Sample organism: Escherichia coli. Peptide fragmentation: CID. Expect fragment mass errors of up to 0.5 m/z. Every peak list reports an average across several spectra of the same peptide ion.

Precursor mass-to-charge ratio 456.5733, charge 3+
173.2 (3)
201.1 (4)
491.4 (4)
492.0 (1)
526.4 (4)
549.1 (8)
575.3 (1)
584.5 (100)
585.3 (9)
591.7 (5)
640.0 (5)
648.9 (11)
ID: AEADISEYITKK [0.90]
Modified residues: none | Bonds covered: 4 of 11 | Source protein: Protein GnsB (gnsB, P77695) | Organism: Escherichia coli | Order not fixed by the main ion series: I5-K12
Interpreted peaks:
* 491.4 = y8^2
* 549.1 = y9^2
* 584.5 = y10^2
* 648.9 = y11^2
* 201.1 = b2
* 640.0 = y11-18^2
* 173.2 = a2